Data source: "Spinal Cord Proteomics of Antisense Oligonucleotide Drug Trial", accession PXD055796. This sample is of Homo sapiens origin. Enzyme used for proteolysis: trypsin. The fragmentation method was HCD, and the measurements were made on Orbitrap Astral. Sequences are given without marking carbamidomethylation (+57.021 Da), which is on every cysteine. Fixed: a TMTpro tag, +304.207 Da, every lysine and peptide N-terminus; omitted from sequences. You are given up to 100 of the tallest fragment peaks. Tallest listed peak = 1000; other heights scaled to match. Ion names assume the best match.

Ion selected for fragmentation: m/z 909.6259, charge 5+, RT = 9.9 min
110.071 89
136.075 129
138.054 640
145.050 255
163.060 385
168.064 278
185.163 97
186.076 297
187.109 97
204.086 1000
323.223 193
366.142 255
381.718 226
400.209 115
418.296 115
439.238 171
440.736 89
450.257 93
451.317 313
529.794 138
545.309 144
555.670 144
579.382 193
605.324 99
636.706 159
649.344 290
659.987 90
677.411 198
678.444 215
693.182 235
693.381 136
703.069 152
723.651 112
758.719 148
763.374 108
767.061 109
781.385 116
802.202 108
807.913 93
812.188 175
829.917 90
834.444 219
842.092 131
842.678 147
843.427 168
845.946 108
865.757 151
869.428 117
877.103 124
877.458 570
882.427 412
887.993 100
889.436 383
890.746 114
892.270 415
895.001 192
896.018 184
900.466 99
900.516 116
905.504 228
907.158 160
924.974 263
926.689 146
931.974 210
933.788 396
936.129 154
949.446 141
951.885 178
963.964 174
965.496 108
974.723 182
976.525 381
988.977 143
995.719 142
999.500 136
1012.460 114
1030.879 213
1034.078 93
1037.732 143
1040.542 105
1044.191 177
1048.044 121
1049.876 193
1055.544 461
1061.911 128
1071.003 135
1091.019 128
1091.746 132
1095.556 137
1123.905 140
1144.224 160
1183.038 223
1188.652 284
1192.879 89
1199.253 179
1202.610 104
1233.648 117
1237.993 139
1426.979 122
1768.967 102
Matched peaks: [(451.317, "y1 +K"), (579.382, "y2 +Q"), (678.444, "y3 +V"), (529.794, "y6^2 +DQH"), (781.385, "y10^2"), (882.427, "y12^2 +SD"), (931.974, "y13^2 +V"), (988.977, "y14^2 +N"), (649.344, "b3 +TEN"), (877.458, "b5 +LD"), (976.525, "b6 +V"), (829.917, "y11-H2O^2"), (138.054, "HexNAc fragment"), (168.064, "HexNAc-2H2O"), (186.076, "HexNAc-H2O"), (204.086, "HexNAc"), (366.142, "HexHexNAc"), (812.188, "Y5^5"), (842.678, "Y1^4"), (1055.544, "Y0^3"), (110.071, "imm H")]
Candidate: TENLDVIVN[Glycan:HexNAc2Hex6]VSDTESWDQHVQK selected as M+1 (probable)
Monoisotopic mass: 4542.1040 Da
Bond coverage: 11 of 21
Protein: Sodium/potassium-transporting ATPase subunit beta-2 (ATP1B2, P14415)
Location: 88-109
Species: Homo sapiens
Precursor neutral mass: 4543.093 Da (M+1 peak)